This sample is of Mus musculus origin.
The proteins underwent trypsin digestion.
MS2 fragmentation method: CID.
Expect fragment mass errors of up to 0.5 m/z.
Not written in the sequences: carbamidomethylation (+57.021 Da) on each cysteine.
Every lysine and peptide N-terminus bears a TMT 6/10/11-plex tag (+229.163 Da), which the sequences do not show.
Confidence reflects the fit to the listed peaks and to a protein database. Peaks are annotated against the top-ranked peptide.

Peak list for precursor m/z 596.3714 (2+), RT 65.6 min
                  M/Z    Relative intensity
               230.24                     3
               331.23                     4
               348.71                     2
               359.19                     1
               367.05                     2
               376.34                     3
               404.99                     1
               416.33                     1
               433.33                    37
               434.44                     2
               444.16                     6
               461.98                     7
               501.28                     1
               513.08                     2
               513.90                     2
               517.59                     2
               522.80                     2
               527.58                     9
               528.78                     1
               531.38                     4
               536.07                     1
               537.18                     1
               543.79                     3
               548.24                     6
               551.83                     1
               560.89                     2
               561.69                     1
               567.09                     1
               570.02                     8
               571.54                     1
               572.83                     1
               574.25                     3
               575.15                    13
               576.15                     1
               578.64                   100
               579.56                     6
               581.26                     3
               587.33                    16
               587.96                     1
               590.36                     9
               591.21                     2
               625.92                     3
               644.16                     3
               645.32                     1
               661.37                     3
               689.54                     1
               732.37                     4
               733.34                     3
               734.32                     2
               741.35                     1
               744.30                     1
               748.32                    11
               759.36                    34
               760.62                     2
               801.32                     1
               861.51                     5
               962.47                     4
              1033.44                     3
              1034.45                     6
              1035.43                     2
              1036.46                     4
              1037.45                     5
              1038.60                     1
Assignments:
y1 +K 376.34
y2 +G 433.33
y3 +D 548.24
y4 +I 661.37
y5 +S 748.32
y6 +I 861.51
b2 +TI 444.16
b5 +SID 759.36
prec-H2O(2+) 587.33
y2+i 434.44
Potential peptides:
  TISIDGK: 99%
Monoisotopic mass: 1190.7276 Da | Error: +0.5 ppm | Bond coverage: 6 of 6 | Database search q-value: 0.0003 | Observed mass: 1190.728 Da